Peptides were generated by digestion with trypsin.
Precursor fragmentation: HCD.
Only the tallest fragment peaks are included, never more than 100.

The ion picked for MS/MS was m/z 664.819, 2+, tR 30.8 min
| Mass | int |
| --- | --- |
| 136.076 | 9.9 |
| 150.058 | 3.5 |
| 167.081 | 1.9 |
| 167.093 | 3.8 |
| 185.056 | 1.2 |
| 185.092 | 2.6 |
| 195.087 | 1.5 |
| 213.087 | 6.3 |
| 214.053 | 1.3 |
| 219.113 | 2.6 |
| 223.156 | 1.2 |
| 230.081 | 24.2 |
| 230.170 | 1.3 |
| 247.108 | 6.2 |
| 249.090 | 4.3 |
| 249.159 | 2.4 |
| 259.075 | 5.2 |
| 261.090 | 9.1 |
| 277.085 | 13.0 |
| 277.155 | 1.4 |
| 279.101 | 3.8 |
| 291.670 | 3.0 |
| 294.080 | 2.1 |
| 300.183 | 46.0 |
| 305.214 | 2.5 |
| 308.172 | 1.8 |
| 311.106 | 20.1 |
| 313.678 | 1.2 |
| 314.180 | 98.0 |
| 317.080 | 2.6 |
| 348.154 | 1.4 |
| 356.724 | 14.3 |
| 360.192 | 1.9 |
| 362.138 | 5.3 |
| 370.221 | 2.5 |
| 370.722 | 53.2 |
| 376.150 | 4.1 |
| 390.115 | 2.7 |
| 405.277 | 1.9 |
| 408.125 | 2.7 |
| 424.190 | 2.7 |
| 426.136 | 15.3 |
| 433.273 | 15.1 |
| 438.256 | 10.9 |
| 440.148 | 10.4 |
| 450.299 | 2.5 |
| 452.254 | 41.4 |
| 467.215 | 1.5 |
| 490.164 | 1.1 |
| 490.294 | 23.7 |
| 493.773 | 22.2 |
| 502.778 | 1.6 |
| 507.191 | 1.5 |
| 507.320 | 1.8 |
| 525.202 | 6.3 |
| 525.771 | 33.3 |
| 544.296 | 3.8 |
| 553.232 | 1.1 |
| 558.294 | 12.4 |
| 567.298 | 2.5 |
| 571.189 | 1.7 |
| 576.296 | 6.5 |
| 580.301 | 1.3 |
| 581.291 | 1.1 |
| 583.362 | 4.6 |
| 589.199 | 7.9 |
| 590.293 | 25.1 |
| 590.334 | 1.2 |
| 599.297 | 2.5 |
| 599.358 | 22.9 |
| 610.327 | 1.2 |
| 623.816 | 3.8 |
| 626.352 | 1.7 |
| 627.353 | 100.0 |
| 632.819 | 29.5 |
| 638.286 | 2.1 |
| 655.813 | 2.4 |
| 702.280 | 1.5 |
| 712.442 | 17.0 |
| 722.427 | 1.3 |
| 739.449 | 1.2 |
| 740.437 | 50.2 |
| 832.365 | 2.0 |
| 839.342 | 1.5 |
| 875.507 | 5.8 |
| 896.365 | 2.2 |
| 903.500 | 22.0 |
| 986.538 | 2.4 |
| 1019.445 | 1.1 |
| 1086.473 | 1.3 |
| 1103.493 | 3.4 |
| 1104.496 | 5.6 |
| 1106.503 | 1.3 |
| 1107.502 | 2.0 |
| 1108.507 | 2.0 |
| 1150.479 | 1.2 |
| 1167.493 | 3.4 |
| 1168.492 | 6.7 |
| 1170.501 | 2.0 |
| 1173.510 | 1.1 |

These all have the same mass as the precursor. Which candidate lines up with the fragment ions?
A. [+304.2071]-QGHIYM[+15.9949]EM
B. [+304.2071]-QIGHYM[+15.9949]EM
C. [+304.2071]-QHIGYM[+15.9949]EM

Candidate A.

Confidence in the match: secure, 99%
Peaks accounted for:
- 150.058: y1
- 279.101: y2
- 426.136: y3
- 589.199: y4
- 702.280: y5
- 839.342: y6
- 896.365: y7
- 433.273: b1
- 490.294: b2
- 627.353: b3
- 740.437: b4
- 370.722: b4++
- 903.500: b5
- 452.254: b5++
- 525.771: b6++
- 590.293: b7++
- 261.090: y2-H2O
- 362.138: y3-CH4SO
- 408.125: y3-H2O
- 525.202: y4-CH4SO
- 571.189: y4-H2O
- 638.286: y5-CH4SO
- 832.365: y7-CH4SO
- 610.327: b3-NH3
- 722.427: b4-H2O
- 986.538: b6-CH4SO
- 581.291: b7-H2O++
- 405.277: a1
- 599.358: a3
- 712.442: a4
- 875.507: a5
- 632.819: precursor-CH4SO++
- 655.813: precursor-H2O++
- 167.093: internal GH-CO
- 195.087: internal GH
- 249.090: internal M[+15.9949]E-CO
- 249.159: internal IY-CO
- 259.075: internal M[+15.9949]E-H2O
- 277.085: internal M[+15.9949]E
- 277.155: internal IY
- 308.172: internal GHI
- 311.106: internal YM[+15.9949]
- 424.190: internal IYM[+15.9949]
- 440.148: internal YM[+15.9949]E
- 553.232: internal IYM[+15.9949]E
- 136.076: immonium Y
- 305.214: whole tag